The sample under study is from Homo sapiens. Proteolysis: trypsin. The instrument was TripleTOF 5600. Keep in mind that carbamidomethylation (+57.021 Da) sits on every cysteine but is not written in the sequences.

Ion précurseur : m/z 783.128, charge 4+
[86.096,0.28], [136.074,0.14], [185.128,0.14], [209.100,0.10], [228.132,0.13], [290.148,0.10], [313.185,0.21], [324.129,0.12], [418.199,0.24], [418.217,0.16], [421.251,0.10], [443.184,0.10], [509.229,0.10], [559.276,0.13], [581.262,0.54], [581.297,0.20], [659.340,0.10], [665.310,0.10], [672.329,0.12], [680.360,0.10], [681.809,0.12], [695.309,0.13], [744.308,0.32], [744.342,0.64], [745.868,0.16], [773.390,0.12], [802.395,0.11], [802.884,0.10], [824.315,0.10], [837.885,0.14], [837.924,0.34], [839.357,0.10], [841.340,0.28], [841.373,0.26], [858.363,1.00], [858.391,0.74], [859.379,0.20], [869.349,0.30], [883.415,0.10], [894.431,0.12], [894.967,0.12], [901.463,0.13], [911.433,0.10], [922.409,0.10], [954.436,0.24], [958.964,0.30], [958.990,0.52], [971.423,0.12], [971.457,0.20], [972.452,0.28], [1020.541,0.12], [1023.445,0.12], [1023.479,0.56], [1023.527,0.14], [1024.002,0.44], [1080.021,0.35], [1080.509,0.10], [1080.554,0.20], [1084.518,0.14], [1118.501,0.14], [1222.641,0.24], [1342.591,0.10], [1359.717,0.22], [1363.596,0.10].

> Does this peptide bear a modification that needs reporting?
Nope.

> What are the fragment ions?
L/I immonium = 86.096 | Y immonium = 136.074 | b2 = 185.128 | int(IN) = 228.132 | y2 = 290.148 | b3 = 313.185 | int(HAD) = 324.129 | y3 = 418.199 | int(GLHI) = 421.251 | y4 = 581.262 | b12(2+) = 680.360 | y5 = 744.342 | b14(2+) = 773.390 | b15(2+) = 837.924 | y6-17 = 841.340 | y13-18(2+) = 841.373 | y6 = 858.363 | b8 = 911.433 | y15(2+) = 954.436 | b17(2+) = 958.964 | y7 = 971.457 | b18(2+) = 1023.479 | b19(2+) = 1080.021 | b11 = 1222.641 | b12 = 1359.717

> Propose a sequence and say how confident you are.
LAQMCGLHIVVHADELEELINYYQDR
ID confidence: 99%

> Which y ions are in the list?
y2, y3, y4, y5, y6, y7 and y15.